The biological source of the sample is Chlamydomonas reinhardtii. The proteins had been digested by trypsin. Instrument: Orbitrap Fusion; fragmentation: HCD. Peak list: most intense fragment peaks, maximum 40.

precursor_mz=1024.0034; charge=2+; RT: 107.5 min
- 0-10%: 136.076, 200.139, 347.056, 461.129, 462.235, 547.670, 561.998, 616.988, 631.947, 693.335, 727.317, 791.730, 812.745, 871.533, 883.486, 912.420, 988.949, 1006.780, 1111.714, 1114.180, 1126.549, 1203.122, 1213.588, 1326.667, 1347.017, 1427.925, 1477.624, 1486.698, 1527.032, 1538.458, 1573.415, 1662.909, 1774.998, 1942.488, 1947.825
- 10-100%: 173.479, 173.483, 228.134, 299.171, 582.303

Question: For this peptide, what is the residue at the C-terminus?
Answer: R = arginine.

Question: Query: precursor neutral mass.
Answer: With 1.00728 as the proton mass, (m/z − 1.00728) × 2 = 2045.992 Da.

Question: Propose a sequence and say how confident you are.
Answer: NLAYVC(cam)LSTLNSEPYFR [very strong]

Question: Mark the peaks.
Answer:
136.076  immonium Y
200.139  a2
228.134  b2
299.171  b3
462.235  b4
582.303  y4
693.335  y5-H2O
912.420  y7
1126.549  y9
1213.588  y10
1326.667  y11
1486.698  y12

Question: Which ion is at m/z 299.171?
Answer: m/z 299.171 is due to b3, that is, the first 3 residues (NLA), charge 1+.

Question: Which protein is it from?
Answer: NADH:flavin oxidoreductase/NADH oxidase N-terminal domain-containing protein (CHLRE_17g727300v5, A8J6R7), residues 267 to 283.

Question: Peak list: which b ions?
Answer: b2, b3 and b4.

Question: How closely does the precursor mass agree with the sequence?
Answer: Error +2.0 ppm vs. calculated m/z 1024.0013.